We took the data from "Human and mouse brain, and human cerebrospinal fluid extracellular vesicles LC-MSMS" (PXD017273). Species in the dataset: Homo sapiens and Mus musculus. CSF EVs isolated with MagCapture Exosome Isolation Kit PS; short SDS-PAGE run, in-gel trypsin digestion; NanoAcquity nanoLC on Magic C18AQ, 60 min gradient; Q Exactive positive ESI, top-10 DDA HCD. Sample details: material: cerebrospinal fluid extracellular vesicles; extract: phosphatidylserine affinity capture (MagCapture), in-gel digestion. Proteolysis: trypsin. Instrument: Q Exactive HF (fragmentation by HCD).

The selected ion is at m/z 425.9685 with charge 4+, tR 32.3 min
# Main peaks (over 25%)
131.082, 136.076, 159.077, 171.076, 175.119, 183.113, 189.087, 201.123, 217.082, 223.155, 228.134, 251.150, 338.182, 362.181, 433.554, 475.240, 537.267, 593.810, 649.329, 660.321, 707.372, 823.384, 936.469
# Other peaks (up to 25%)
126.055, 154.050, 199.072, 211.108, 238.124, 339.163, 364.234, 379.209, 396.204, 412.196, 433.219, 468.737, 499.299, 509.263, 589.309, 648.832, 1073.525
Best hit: ASEVQLHLYGQHYR
Match confidence: 99%
Formula: C76H113N23O22
Theoretical neutral mass: 1699.8431 Da
Error: +1.1 ppm
Bonds covered: 10 of 13
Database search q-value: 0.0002
Protein match: Ectonucleoside triphosphate diphosphohydrolase 2 (ENTPD2, Q9Y5L3)
Protein positions: 221-234
Measured neutral mass: 1699.845 Da
Residues the ladder does not order: A1-S2, V4-Q5, G10-Q11
Fragment ions: {"a2": 131.082, "immonium Y": 136.076, "b2": 159.077, "y1": 175.119, "internal SE-CO": 189.087, "internal SE-H2O": 199.072, "internal SE": 217.082, "internal LH-CO": 223.155, "internal VQ": 228.134, "y3++": 238.124, "internal LH": 251.150, "y2": 338.182, "internal LHL": 364.234, "internal QLH": 379.209, "y9+++": 396.204, "y6++": 412.196, "y7++": 468.737, "y3": 475.240, "y8++": 537.267, "y9++": 593.810, "y10-NH3++": 649.329, "y5": 660.321, "y11++": 707.372, "y6": 823.384, "y7": 936.469, "y8": 1073.525}